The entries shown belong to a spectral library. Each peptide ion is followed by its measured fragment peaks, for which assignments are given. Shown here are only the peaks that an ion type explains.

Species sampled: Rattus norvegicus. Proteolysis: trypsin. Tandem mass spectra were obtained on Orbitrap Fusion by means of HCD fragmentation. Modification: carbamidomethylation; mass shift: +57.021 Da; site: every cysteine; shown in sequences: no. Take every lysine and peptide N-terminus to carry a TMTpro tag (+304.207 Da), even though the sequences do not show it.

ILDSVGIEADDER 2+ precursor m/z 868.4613
158.093 48 y1-NH3
175.119 358 y1
244.129 82 internal-SVG
286.151 52 y2-H2O
287.135 63 y2-NH3
304.162 999 y2
305.215 246 intact tag
390.304 162 a1
418.299 222 b1
419.189 248 y3
531.384 49 b2
605.254 135 y5
646.411 122 b3
733.443 84 b4
889.533 115 b6
904.403 56 y8
1090.503 361 y10
1318.613 50 y12
Assignment confidence: confident, 99%

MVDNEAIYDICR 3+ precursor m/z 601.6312
136.076 452 immonium Y
157.134 121 internal-AI-CO
158.093 106 y1-NH3
175.119 436 y1
185.129 67 internal-AI
201.087 34 internal-EA
215.103 91 internal-VD
226.083 128 internal-NE-H2O
230.077 112 internal-DN
244.093 93 internal-NE
249.160 81 internal-IY-CO
251.103 58 internal-YD-CO
274.122 60 internal-IC
277.155 34 internal-IY
279.098 155 internal-YD
305.215 137 intact tag
318.124 475 y2-NH3
335.150 131 y2
389.149 19 internal-DIC
392.182 160 internal-IYD
408.261 159 a1
431.208 79 y3-NH3
436.256 999 b1
448.234 860 y3
507.330 68 a2
535.324 522 b2
546.234 56 y4-NH3
563.262 411 y4
650.352 789 b3
709.297 68 y5-NH3
726.325 829 y5
736.399 81 a4
746.384 34 b4-H2O
764.394 636 b4
839.409 380 y6
865.441 102 a5
876.409 40 b5-NH3
893.437 322 b5
910.446 193 y7
936.477 36 a6
947.447 37 b6-NH3
964.477 138 b6
Assignment confidence: confident, 99%

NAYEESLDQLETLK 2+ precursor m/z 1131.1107
244.093 69 internal-DQ
305.215 363 intact tag
391.262 44 a1
419.257 483 b1
451.320 999 y1
462.300 171 a2
490.295 413 b2
564.404 352 y2
625.362 157 a3
647.439 64 y3-H2O
653.357 380 b3
665.451 298 y3
754.405 67 a4
776.483 53 y4-H2O
782.400 313 b4
794.494 203 y4
883.451 61 a5
907.577 112 y5
911.442 323 b5
970.479 51 a6
980.461 121 b6-H2O
998.475 196 b6
1018.607 88 y6-NH3
1035.635 108 y6
1150.663 93 y7
1226.584 344 b8
1354.643 147 b9
1467.730 102 b10
1596.765 48 b11
Assignment confidence: confident, 99%

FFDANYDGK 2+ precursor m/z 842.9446
120.081 80 immonium F
263.103 35 internal-FD
301.114 27 internal-DAN
305.214 621 intact tag
334.139 57 internal-FDA
424.288 511 a1
448.183 36 internal-FDAN
451.320 237 y1
452.283 833 b1
464.177 30 internal-DANY
508.341 999 y2
571.357 119 a2
599.351 209 b2
605.356 26 y3-H2O
623.368 289 y3
714.378 816 b3
757.419 31 a4
768.422 30 y4-H2O
785.416 224 b4
786.430 227 y4
834.432 33 precursor-NH3²⁺
871.462 101 a5
899.457 313 b5
971.510 213 y6
1034.525 45 a6
1062.521 77 b6
1086.537 62 y7
1177.547 258 b7
1233.605 82 y8
Assignment confidence: confident, 99%

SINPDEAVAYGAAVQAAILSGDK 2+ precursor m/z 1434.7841
200.103 54 internal-QA
213.087 51 internal-PD
228.134 39 internal-IN
271.140 36 internal-QAA
292.129 46 internal-AYG
299.171 64 internal-AVQ
305.214 294 intact tag
342.129 81 internal-PDE
363.166 44 internal-AYGA
364.251 93 a1
370.208 63 internal-AAVQ
392.246 730 b1
413.166 88 internal-PDEA
451.320 649 y1
477.335 185 a2
487.320 76 b2-H2O
505.330 399 b2
566.347 131 y2
583.271 39 internal-PDEAVA
591.378 134 a3
619.373 999 b3
623.368 347 y3
710.400 471 y4
716.426 61 b4
823.484 325 y5
831.453 318 b5
932.500 56 a6
936.568 153 y6
960.496 261 b6
1003.539 52 a7
1007.605 157 y7
1031.533 355 b7
1078.642 110 y8
1102.607 38 a8
1130.600 210 b8
1201.639 198 b9
1206.701 48 y9
1207.704 55 y9 isotope
Assignment confidence: confident, 99%